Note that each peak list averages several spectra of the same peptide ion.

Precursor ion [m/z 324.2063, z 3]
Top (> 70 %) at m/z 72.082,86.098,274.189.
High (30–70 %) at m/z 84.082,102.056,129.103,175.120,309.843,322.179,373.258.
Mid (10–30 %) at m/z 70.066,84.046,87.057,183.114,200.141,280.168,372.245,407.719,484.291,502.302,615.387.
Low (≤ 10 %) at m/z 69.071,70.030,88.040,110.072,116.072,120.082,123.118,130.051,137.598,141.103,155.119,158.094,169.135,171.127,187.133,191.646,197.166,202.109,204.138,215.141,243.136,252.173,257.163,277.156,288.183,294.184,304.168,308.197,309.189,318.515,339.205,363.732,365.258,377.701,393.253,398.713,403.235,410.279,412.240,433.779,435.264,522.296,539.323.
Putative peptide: NLKIEVVR
Reliability: almost certain
Alternatives: none
Modified residues: none
Calculated monoisotopic mass: 969.5971 Da
Matched intensity: 63%
Order not fixed by the main ion series: N1-L2
Assignments:
- imm L/I, 86.10
- y2, 274.19
- imm V, 72.08
- y3, 373.26
- y1, 175.12
- imm E, 102.06
- imm K-NH3, 84.08
- y5, 615.39
- a1, 87.06
- y4, 502.30
- y4-H2O, 484.29
- y6^2, 372.25
- imm E-H2O, 84.05
- a2, 200.14
- int(IE), 243.14
- y2-NH3, 257.16
- y6-NH3^2, 363.73
- b3-NH3, 339.21
- y3^2, 187.13
- int(IE-CO), 215.14
- y1-NH3, 158.09
- y2^2, 137.60
- y5^2, 308.20

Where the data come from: The sample was sourced from Escherichia coli. Precursor fragmentation: HCD.